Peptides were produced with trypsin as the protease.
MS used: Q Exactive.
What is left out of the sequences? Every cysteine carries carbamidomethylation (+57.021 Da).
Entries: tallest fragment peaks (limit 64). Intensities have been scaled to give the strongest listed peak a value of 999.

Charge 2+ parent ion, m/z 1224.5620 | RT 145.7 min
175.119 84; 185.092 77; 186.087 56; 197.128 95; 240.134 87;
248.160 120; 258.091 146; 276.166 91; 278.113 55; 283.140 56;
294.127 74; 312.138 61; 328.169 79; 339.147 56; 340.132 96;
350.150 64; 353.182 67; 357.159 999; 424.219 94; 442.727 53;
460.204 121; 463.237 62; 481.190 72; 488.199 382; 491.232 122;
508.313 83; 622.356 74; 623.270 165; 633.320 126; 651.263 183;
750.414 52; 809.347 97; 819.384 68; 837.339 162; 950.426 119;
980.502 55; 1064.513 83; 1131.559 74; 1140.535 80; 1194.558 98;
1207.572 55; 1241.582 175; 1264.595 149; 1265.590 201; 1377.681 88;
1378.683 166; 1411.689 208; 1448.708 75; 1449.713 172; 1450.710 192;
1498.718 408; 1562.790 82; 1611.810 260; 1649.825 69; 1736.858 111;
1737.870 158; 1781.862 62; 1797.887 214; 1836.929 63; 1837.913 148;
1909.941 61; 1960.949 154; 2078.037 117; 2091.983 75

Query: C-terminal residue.
Residue: lysine (K).

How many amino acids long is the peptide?
20 residues long.

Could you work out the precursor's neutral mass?
Result 2447.109 Da; calc: (m/z − 1.00728) × 2.

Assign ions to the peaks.
197.128 internal-PV, 248.160 y2, 258.091 b2, 328.169 internal-PVM, 339.147 b3-18, 350.150 internal-YW, 357.159 b3, 460.204 a4, 463.237 internal-YWL, 481.190 internal-MYW, 488.199 b4, 491.232 internal-PVMY, 508.313 y4, 622.356 y5, 623.270 a5, 651.263 b5, 750.414 y6, 809.347 a6, 837.339 b6, 950.426 b7, 980.502 y8, 1140.535 y9, 1207.572 b10, 1241.582 y10, 1411.689 y12, 1498.718 y13, 1611.810 y14, 1797.887 y15, 1960.949 y16, 2091.983 y17

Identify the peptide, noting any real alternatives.
CPVMYWLSGLTCTEQNFITK
Match confidence: 0.90

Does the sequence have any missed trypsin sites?
No.

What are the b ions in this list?
b2, b3, b4, b5, b6, b7 and b10.

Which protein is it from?
S-formylglutathione hydrolase (esd, A0A8P4K8E5), residues 57 to 76.